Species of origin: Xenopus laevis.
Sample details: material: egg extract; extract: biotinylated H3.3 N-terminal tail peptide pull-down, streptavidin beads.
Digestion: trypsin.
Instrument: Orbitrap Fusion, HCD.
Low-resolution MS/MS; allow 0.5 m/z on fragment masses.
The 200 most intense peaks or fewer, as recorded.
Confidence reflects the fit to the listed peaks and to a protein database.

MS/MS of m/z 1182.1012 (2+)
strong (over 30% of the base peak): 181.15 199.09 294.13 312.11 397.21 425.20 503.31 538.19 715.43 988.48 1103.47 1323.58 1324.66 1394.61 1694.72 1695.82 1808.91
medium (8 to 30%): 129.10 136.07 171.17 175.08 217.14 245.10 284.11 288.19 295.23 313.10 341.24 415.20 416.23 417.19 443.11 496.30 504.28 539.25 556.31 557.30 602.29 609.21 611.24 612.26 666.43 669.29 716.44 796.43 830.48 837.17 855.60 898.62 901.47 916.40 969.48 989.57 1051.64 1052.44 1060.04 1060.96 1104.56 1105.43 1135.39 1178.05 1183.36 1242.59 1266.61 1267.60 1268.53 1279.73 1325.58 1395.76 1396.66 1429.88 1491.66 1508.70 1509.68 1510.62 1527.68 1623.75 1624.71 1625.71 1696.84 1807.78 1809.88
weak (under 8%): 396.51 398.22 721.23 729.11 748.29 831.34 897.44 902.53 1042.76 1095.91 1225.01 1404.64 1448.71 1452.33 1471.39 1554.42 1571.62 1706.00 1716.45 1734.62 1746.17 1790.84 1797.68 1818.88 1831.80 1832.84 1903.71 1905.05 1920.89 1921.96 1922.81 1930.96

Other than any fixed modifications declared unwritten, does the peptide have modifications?
Modifications to report: none.

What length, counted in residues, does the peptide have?
The peptide has 22 residues.

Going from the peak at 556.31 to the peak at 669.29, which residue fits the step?
Difference 112.98, in line with leucine or isoleucine (L/I) (residue mass 113.08).

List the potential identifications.
MLPTIIADNAGYDSADLVSQLR
Certainty: 99%

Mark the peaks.
136.07 = imm(Y), 175.08 = y1, 217.14 = a2, 245.10 = b2, 288.19 = y2, 415.20 = a4, 416.23 = y3, 425.20 = b4-H2O, 443.11 = b4, 503.31 = y4, 504.28 = y4 M+1, 538.19 = b5-H2O, 539.25 = b5-H2O M+1, 556.31 = b5, 602.29 = y5, 669.29 = b6, 715.43 = y6, 716.44 = y6 M+1, 830.48 = y7, 831.34 = y7 M+1, 901.47 = y8, 902.53 = y8 M+1, 969.48 = b9, 988.48 = y9, 989.57 = y9 M+1, 1060.04 = y20 2+, 1103.47 = y10, 1104.56 = y10 M+1, 1242.59 = b12-H2O, 1266.61 = y11, 1267.60 = y11 M+1, 1323.58 = y12, 1324.66 = y12 M+1, 1394.61 = y13, 1395.76 = y13 M+1, 1491.66 = y14-NH3, 1508.70 = y14, 1509.68 = y14 M+1, 1623.75 = y15, 1624.71 = y15 M+1, 1694.72 = y16, 1695.82 = y16 M+1, 1790.84 = y17-NH3, 1807.78 = y17, 1920.89 = y18, 1921.96 = y18 M+1, 1930.96 = b19-NH3

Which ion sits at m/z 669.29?
You are looking at b6 at m/z 669.29, which corresponds to the first 6 residues (MLPTII), charge 1+.

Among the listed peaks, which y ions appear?
y1, y2, y3, y4, y5, y6, y7, y8, y9, y10, y11, y12, y13, y14, y15, y16, y17, y18 and y20.

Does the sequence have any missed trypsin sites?
It has none.

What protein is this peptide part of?
T-complex protein 1 subunit beta (cct2.S, Q8AVB7), residues 445 to 466 (not unique: other genes encoding it, 1).